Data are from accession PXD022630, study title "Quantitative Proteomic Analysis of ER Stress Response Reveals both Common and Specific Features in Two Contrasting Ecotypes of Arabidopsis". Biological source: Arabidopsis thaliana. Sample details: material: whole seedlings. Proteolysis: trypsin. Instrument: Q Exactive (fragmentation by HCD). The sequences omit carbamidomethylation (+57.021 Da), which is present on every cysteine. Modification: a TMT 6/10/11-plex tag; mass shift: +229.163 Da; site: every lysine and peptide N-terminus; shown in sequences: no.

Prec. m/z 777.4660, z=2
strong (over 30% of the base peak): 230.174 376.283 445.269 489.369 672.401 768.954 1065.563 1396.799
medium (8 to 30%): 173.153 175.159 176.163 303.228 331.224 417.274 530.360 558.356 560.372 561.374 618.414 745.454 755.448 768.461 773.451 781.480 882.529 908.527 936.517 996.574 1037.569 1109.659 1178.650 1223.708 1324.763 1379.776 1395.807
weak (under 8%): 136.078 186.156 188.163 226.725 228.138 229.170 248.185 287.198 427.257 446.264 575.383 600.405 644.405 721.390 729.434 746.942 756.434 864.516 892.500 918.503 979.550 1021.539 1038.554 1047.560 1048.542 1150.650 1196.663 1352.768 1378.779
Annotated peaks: [(376.283, "y1 +K"), (489.369, "y2 +I"), (618.414, "y3 +E"), (781.480, "y4 +Y"), (882.529, "y5 +T"), (996.574, "y6 +N"), (1109.659, "y7 +L"), (1223.708, "y8 +N"), (331.224, "b1 +T"), (445.269, "b2 +N"), (558.356, "b3 +L"), (672.401, "b4 +N"), (773.451, "b5 +T"), (936.517, "b6 +Y"), (1065.563, "b7 +E"), (1178.650, "b8 +I"), (600.405, "y3-18"), (864.516, "y5-18"), (979.550, "y6-17"), (427.257, "b2-18"), (918.503, "b6-18"), (1047.560, "b7-18"), (1048.542, "b7-17"), (303.228, "a1"), (417.274, "a2"), (530.360, "a3"), (644.405, "a4"), (745.454, "a5"), (908.527, "a6"), (1037.569, "a7"), (1150.650, "a8"), (768.461, "parent-18(2+)"), (768.954, "parent-17(2+)"), (228.138, "int NL"), (136.078, "imm(Y)"), (230.174, "whole tag")]
Top candidate: TNLNTYEIK
Match confidence: 0.99
Formula: C64[13C]8H118N14[15N]2O21
Error: +19.8 ppm
Matched intensity: 73%
Bond coverage: 8 of 8
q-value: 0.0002
Precursor neutral mass: 1552.917 Da